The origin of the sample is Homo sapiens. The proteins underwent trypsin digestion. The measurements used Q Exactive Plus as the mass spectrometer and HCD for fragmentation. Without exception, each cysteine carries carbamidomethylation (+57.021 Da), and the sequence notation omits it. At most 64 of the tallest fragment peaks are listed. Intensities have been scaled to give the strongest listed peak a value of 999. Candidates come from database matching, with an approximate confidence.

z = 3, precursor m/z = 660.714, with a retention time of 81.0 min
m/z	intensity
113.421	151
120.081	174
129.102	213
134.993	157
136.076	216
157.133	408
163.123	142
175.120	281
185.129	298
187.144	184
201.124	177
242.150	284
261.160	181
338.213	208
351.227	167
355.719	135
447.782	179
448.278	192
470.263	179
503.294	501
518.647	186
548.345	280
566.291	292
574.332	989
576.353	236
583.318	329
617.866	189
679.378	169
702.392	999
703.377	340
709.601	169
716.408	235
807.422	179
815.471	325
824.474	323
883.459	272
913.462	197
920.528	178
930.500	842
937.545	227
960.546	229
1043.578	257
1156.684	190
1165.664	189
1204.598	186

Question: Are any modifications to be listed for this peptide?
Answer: No, none to report.

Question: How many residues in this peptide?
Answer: Residues: 18.

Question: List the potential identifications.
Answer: ALANNVLQLLDIQASQLR [0.99]

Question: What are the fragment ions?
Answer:
175.120	y1
503.294	y4
574.332	y5
702.392	y6
815.471	y7
930.500	y8
1043.578	y9
1156.684	y10
185.129	b2
583.318	b6
824.474	b8
937.545	b9
1165.664	b11
913.462	y8-NH3
566.291	b6-NH3
679.378	b7-NH3
807.422	b8-NH3
920.528	b9-NH3
157.133	a2
242.150	LQ internal
470.263	QLLD internal

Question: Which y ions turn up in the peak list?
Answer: y1, y4, y5, y6, y7, y8, y9 and y10.

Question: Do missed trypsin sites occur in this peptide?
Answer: It has none.

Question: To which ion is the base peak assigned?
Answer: m/z 702.392 is identified as y6, representing the last 6 residues (QASQLR), charge 1+.